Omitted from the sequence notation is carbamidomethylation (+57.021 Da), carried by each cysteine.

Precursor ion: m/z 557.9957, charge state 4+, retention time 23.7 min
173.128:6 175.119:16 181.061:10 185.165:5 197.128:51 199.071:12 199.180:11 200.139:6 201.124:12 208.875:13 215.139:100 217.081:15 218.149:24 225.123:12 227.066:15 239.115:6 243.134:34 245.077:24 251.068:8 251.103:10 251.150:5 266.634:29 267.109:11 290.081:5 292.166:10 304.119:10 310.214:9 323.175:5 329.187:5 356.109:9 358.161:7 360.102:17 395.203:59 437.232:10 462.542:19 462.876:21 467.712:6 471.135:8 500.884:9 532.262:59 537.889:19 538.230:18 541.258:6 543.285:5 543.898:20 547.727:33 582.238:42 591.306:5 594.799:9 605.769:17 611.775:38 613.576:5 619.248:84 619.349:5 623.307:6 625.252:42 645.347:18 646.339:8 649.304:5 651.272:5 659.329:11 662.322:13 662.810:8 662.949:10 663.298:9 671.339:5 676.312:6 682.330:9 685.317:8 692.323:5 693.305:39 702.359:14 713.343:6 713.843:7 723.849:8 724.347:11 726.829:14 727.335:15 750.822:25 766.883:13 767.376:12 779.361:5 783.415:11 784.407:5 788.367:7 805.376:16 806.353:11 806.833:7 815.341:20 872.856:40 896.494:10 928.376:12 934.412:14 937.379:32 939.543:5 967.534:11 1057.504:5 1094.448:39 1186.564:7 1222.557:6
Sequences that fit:
#1 ELIEDEDYKCECLHGYR (very strong, 99%)
PTMs: only the fixed ones; Formula: C94H141N25O34S2; Theoretical neutral mass: 2227.9514 Da; Precursor error: +1.0 ppm; Order not shown by the fragments: E1-L2, G15-Y16
Labelled peaks: {"215.139": "a2", "395.203": "y3", "532.262": "y4", "582.238": "y13+++", "625.252": "y14+++", "872.856": "y13++", "693.305": "y10++", "1094.448": "y8", "611.775": "y9++", "243.134": "b2", "547.727": "y8++", "937.379": "y14++", "266.634": "y4++", "750.822": "y11++", "245.077": "ED internal", "462.876": "y10+++ isotope", "815.341": "y12++", "543.898": "y12+++", "462.542": "y10+++", "645.347": "y5", "360.102": "DED internal", "175.119": "y1", "805.376": "y6", "217.081": "ED-CO internal", "227.066": "ED-H2O internal", "934.412": "y7", "928.376": "y14-H2O++", "225.123": "b2-H2O", "662.949": "y15+++", "292.166": "YK internal", "500.884": "y11+++", "806.833": "y12-NH3++", "358.161": "IED internal", "467.712": "y7++", "290.081": "CE internal", "323.175": "y5++", "251.150": "LH internal"}

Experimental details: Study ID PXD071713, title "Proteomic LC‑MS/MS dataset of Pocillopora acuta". Sample: Pocillopora acuta. Pools of 10 larvae extracted with TFA and neutralised with Tris, reduced (TCEP), alkylated (chloroacetamide), trypsin-digested and C18-desalted. NanoLC on CSH C18 with a 45 min gradient, Q Exactive HF, positive ESI, Top20 DDA. Recorded for this sample: material: whole larvae (pool of 10); time: stage 4 settler. Protein digestion was performed with trypsin. Instrument used: Q Exactive HF. Fragmentation used: HCD.